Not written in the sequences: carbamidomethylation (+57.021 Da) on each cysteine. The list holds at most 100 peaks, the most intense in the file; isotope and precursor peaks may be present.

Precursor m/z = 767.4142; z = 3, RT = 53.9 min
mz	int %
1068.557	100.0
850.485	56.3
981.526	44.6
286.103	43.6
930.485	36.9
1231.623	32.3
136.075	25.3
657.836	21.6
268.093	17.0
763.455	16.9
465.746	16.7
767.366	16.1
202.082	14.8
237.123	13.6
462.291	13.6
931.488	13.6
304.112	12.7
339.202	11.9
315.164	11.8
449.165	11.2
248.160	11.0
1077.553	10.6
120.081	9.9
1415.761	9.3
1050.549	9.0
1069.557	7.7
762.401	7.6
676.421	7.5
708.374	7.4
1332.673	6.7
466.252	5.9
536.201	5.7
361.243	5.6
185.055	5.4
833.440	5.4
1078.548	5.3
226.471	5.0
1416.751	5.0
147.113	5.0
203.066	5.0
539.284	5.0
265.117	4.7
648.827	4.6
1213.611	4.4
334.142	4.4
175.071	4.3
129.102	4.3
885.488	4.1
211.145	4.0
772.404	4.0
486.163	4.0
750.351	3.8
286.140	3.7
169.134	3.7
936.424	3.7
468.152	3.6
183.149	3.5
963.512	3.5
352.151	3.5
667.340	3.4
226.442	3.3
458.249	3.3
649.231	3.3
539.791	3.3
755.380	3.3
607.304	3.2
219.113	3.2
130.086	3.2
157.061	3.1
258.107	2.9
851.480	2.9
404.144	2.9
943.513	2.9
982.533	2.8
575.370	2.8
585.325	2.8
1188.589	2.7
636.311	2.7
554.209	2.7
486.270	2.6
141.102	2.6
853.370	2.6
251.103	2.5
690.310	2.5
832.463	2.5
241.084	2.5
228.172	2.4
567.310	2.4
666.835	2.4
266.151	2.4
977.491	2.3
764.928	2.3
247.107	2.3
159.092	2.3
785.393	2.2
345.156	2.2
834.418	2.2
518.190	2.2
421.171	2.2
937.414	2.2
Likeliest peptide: SNLIGMGVIPLQFPAGESAASLK (0.90)
PTMs: none
Calculated monoisotopic mass: 2299.2246 Da
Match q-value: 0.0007
Order taken from the database: S1-N2, I4-V8, P10-Q12, G16-L22
Annotated peaks: 147.113 y1, 762.401 y8, 833.440 y9, 930.485 y10, 465.746 y10++, 1077.553 y11, 539.284 y11++, 1415.761 y14, 708.374 y14++, 764.928 y15++, 202.082 b2, 315.164 b3, 772.404 b8, 885.488 b9, 129.102 y1-H2O, 130.086 y1-NH3, 1188.589 y12-NH3, 185.055 b2-NH3, 755.380 b8-NH3, 258.107 internal AGE, 339.202 internal PLQ, 345.156 internal GMGV, 486.270 internal PLQF, 120.081 imm(F), 466.252 y10++ isotope, 931.488 y10 isotope, 1078.548 y11 isotope
Likely also present: DSTYSMSSTLTLTK, 2+, precursor 767.87. Ions: 203.066 b2, 248.160 y2, 304.112 b3, 361.243 y3, 462.291 y4, 554.209 b5, 676.421 y6, 763.455 y7, 850.485 y8, 981.526 y9, 1068.557 y10, 1231.623 y11, 1332.673 y12

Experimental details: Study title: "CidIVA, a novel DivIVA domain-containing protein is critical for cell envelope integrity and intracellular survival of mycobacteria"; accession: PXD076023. Conditions of this sample: organism: Mycobacterium smegmatis; material: cell lysate immunoprecipitate; treatment: anti-FLAG pull-down; time: 12 h growth. Digested with trypsin. The peptide ions were fragmented by HCD; the mass spectrometer was orbitrap.